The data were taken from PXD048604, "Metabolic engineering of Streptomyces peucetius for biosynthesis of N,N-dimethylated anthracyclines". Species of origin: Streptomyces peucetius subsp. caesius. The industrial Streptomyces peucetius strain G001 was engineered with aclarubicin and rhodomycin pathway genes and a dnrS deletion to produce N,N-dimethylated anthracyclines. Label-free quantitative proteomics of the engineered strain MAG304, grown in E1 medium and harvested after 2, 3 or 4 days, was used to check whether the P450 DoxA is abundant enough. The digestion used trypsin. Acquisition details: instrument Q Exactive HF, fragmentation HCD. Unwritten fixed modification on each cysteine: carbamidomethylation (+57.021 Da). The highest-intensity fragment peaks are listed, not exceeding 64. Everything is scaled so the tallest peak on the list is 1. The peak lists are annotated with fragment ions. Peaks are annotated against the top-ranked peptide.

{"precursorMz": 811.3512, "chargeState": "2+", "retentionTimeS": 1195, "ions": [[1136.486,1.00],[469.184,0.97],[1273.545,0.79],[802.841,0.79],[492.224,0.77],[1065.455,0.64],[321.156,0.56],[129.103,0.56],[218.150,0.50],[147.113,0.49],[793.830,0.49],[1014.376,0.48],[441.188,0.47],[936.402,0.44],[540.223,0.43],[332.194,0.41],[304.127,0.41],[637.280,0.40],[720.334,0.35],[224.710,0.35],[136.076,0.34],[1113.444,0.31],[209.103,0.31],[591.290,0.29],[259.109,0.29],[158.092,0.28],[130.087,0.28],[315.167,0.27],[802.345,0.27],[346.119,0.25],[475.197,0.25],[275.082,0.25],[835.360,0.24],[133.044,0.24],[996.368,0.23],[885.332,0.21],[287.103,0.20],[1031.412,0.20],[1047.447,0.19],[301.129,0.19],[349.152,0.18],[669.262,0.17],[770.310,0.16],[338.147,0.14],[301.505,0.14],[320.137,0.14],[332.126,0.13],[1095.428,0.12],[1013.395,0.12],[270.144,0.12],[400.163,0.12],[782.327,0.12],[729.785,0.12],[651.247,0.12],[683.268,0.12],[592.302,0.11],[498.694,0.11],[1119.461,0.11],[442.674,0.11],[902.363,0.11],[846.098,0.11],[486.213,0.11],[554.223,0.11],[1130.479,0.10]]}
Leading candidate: unassigned